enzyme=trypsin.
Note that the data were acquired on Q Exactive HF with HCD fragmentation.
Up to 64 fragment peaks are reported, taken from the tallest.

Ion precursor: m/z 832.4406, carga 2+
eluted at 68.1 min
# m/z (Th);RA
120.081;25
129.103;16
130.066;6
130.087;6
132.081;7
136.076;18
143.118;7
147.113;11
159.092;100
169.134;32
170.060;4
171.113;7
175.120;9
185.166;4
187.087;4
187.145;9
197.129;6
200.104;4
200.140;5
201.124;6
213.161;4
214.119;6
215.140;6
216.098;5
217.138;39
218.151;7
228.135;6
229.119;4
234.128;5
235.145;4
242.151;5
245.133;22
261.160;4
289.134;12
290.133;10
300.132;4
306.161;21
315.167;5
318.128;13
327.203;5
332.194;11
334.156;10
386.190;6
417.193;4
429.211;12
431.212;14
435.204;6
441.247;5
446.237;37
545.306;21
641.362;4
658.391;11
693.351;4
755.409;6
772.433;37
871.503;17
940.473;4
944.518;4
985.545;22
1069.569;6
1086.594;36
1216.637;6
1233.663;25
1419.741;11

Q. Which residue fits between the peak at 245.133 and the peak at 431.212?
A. The two peaks differ by 186.079; this matches tryptophan (W), residue mass 186.079.

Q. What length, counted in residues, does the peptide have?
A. Length: 14 residues.

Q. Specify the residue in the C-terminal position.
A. Lysine, written K.

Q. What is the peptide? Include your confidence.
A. IMWFTNVNLVNNAK (99%)

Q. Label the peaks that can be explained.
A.
- y1, 147.11
- y2, 218.15
- y3, 332.19
- y4, 446.24
- y5, 545.31
- y6, 658.39
- y7, 772.43
- y8, 871.50
- y9, 985.55
- y10, 1086.59
- y11, 1233.66
- y12, 1419.74
- b2, 245.13
- b3, 431.21
- y1-H2O, 129.10
- y1-NH3, 130.09
- y2-H2O, 200.14
- y2-NH3, 201.12
- y3-NH3, 315.17
- y4-NH3, 429.21
- y6-NH3, 641.36
- y7-NH3, 755.41
- y10-NH3, 1069.57
- y11-NH3, 1216.64
- a2, 217.14
- internal-LV-CO, 185.17
- internal-LV, 213.16
- internal-NV, 214.12
- internal-TN, 216.10
- internal-NL, 228.14
- internal-MW-CO, 290.13
- internal-NNA, 300.13
- internal-WF-CO, 306.16
- internal-MW, 318.13
- internal-VNL, 327.20
- internal-WF, 334.16
- internal-WFT-H2O, 417.19
- internal-WFT, 435.20
- internal-NVNL, 441.25
- imm F, 120.08
- imm W, 159.09

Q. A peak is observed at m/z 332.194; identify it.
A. The identity of the m/z 332.194 peak is y3: the last 3 residues (NAK), charge 1+.